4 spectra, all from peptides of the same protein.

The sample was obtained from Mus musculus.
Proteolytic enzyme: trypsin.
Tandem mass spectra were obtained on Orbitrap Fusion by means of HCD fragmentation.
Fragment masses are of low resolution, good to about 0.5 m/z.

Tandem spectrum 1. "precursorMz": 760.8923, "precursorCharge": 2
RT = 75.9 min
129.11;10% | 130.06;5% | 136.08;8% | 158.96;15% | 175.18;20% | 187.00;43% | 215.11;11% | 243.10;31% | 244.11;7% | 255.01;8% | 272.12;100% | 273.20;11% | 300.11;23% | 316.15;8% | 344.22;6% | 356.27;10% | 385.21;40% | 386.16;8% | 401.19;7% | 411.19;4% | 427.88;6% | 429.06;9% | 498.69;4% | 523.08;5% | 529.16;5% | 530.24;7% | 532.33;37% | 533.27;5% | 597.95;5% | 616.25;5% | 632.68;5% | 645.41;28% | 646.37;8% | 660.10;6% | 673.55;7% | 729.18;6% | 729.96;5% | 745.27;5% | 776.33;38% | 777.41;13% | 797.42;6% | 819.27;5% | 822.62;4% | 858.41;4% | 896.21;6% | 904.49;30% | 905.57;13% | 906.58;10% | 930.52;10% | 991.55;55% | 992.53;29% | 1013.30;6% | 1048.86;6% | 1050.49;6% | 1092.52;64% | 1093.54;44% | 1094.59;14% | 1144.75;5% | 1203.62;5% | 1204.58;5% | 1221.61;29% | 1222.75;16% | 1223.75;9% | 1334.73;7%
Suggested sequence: GELETSQMLFIPR
P(correct): 0.99
Lower-ranked matches: -
Marked peaks: y1 = 175.18; y3 = 385.21; y4 = 532.33; y5 = 645.41; y6 = 776.33; y7 = 904.49; y8 = 991.55; y9 = 1092.52; y10 = 1221.61; y11 = 1334.73; b2 = 187.00; b3 = 300.11; b4 = 429.06; b5 = 530.24; b7 = 745.27; y2-17 = 255.01; y10-18 = 1203.62; y10-17 = 1204.58; b4-18 = 411.19; b8-18 = 858.41; a2 = 158.96; a4 = 401.19; y2 or a3 = 272.12; y3 iso1 = 386.16; y4 iso1 = 533.27; y5 iso1 = 646.37; y6 iso1 = 777.41; y7 iso1 = 905.57; y8 iso1 = 992.53; y9 iso1 = 1093.54; y10 iso1 = 1222.75

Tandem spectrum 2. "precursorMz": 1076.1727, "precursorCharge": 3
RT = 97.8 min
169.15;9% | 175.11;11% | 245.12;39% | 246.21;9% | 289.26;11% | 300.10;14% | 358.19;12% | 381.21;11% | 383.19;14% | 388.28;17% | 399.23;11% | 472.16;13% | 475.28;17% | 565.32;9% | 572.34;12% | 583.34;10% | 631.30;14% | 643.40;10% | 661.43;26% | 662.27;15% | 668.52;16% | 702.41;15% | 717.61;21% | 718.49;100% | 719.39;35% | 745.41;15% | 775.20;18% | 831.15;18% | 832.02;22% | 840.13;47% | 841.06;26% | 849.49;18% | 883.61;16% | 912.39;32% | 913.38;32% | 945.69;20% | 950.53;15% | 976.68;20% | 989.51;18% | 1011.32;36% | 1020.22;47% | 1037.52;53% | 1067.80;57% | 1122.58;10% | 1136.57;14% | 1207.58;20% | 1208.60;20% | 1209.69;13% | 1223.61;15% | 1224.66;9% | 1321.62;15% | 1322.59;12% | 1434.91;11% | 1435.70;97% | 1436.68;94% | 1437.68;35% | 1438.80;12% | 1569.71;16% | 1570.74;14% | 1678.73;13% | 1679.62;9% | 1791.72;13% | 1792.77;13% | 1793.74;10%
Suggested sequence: LMNRVMDESMNLEDIPDSVSTFANEVAAK
P(correct): 0.99
Lower-ranked matches: -
Marked peaks: y3 = 289.26; y4 = 388.28; y6 = 631.30; y7 = 702.41; y8 = 849.49; y9 = 950.53; y10 = 1037.52; y11 = 1136.57; y12 = 1223.61; y14 = 1435.70; y14^2 = 718.49; y15^2 = 775.20; y26^2 = 1434.91; b2 = 245.12; b6 = 745.41; b8 = 989.51; b10 = 1207.58; b11 = 1321.62; b11^2 = 661.43; b14 = 1678.73; b14^2 = 840.13; b15 = 1791.72; y12 iso1 = 1224.66; b11 iso1 = 1322.59; y14 iso1 = 1436.68; b14 iso1 = 1679.62; b15 iso1 = 1792.77

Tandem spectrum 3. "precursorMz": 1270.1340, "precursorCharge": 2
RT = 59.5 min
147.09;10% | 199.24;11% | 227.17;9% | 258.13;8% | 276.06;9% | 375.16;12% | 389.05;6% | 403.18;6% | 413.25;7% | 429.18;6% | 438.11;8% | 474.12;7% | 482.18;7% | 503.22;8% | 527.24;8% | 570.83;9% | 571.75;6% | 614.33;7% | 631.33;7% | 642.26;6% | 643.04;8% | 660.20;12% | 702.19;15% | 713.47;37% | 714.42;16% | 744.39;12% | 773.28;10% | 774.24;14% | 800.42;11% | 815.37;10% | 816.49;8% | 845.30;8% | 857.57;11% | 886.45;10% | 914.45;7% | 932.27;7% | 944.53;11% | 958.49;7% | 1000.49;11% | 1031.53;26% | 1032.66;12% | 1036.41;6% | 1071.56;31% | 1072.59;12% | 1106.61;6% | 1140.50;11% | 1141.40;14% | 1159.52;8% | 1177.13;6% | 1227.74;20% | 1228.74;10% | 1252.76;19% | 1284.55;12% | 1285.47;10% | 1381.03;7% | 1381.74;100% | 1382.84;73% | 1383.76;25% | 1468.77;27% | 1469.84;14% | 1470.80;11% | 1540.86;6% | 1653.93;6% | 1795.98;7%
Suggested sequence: IIADDSEAANASPGPVSSGSPLQVEK
P(correct): 0.99
Lower-ranked matches: -
Marked peaks: y1 = 147.09; y2 = 276.06; y3 = 375.16; y4 = 503.22; y6 = 713.47; y7 = 800.42; y8 = 857.57; y9 = 944.53; y10 = 1031.53; y12 = 1227.74; y13^2 = 643.04; y14 = 1381.74; y15 = 1468.77; y17 = 1653.93; y19 = 1795.98; b2 = 227.17; b4 = 413.25; b7 = 744.39; b8 = 815.37; b9 = 886.45; b10 = 1000.49; b11 = 1071.56; y2-18 = 258.13; b12-18 = 1140.50; b12-17 = 1141.40; a2 = 199.24; y13 or a14 = 1284.55; y6 iso1 = 714.42; y10 iso1 = 1032.66; b11 iso1 = 1072.59; y12 iso1 = 1228.74; y14 iso1 = 1382.84; y15 iso1 = 1469.84

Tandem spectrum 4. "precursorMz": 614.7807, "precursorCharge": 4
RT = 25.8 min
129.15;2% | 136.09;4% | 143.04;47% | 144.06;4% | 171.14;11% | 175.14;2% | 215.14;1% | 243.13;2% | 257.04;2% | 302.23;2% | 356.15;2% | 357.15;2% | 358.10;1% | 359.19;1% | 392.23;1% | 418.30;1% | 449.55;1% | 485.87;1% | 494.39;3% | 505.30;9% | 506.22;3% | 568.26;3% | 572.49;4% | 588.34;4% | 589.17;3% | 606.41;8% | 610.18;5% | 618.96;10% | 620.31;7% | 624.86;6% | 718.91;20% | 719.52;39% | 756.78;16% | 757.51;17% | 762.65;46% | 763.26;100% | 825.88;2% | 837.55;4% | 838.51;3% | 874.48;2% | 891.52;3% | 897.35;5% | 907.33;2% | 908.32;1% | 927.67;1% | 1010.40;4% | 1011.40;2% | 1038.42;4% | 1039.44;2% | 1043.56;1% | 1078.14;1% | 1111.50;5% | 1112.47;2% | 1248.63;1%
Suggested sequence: GIMGEDTRNPHHTLNYDSNER
P(correct): 0.99
Lower-ranked matches: -
Marked peaks: y1 = 175.14; y4 = 505.30; y5 = 620.31; y7 = 897.35; y8 = 1010.40; y9 = 1111.50; y10 = 1248.63; y10^2 = 624.86; y15^3 = 618.96; y19^3 = 762.65; b2 = 171.14; b15^2 = 837.55; y19-18^3 = 756.78; a2 = 143.04; immonium Y = 136.09; y4 iso1 = 506.22; y8 iso1 = 1011.40; y9 iso1 = 1112.47

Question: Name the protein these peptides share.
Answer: A-kinase anchor protein SPHKAP (Sphkap, Q6NSW3).